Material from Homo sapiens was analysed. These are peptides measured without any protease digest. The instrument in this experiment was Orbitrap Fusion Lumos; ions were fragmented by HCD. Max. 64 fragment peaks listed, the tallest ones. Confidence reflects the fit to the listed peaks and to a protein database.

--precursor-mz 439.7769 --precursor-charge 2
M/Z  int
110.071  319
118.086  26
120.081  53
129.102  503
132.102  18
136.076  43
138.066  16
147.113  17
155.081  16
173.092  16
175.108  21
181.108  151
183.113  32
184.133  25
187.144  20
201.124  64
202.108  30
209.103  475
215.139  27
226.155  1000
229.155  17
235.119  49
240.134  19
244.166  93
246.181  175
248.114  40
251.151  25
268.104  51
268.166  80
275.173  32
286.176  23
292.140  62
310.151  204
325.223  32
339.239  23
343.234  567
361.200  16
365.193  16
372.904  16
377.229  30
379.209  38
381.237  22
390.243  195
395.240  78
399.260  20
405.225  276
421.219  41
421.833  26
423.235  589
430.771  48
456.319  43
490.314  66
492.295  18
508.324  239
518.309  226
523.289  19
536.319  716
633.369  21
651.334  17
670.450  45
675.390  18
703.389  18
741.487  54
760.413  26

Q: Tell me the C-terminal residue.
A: V, valine.

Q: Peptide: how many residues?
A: It has 8 residues.

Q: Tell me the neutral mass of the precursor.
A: Evaluating 2 × (m/z − 1.00728) gives 877.539 Da.

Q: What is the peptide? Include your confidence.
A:
* HATIIPKV | 0.99

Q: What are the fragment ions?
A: 110.071: H immonium, 118.086: y1, 155.081: internal AT-H2O, 173.092: internal AT, 181.108: a2, 187.144: internal TI-CO, 209.103: b2, 215.139: internal TI, 226.155: internal PK, 229.155: y2-NH3, 246.181: y2, 268.166: internal ATI-H2O, 286.176: internal ATI, 292.140: b3-H2O, 310.151: b3, 325.223: y3-H2O, 339.239: internal IPK, 343.234: y3, 381.237: b7++, 395.240: a4, 399.260: internal ATII, 405.225: b4-H2O, 423.235: b4, 430.771: prec-H2O++, 456.319: y4, 508.324: a5, 518.309: b5-H2O, 536.319: b5, 633.369: b6, 670.450: y6, 741.487: y7

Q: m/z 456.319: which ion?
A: At m/z 456.319 the ion is y4, which denotes the last 4 residues (IPKV), charge 1+.

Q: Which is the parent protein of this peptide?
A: Serine/threonine-protein phosphatase 2A 65 kDa regulatory subunit A alpha isoform (PPP2R1A, P30153), residues 479 to 486.

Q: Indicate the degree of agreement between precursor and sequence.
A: Theoretical m/z = 439.7765, thus error = +0.8 ppm.